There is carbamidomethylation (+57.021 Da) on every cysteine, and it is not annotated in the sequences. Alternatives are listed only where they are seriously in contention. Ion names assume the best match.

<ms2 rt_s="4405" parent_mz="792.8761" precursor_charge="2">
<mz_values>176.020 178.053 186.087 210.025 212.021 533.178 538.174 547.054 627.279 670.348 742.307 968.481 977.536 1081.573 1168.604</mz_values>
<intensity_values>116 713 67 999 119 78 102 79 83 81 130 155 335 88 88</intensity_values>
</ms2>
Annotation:
| m/z | ion |
|---|---|
| 627.279 | y5 |
| 742.307 | y6 +D |
| 968.481 | y8 +LI |
| 1081.573 | y9 +L |
| 1168.604 | y10 +S |
| 186.087 | b2 +AN |
Sequence: ANACSLLIDEHGER (confidence 90%)
Mods: only the fixed ones; Elemental formula: C64H105N21O24S; Monoisotopic mass: 1583.7362 Da; Precursor error: +0.9 ppm; Explained intensity: 19%; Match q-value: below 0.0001; From protein: CN hydrolase domain-containing protein (PA4475, Q9HVU6); Protein positions: 96-109; Taxon: Pseudomonas aeruginosa; Observed mass: 1583.738 Da

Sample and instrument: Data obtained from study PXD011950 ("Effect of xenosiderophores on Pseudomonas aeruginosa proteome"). The material is from Pseudomonas aeruginosa PAO1. Sample conditions: strain: PAO1; material: cell lysate; medium: iron-starvation medium. Digest: trypsin. For these measurements the instrument was Q Exactive.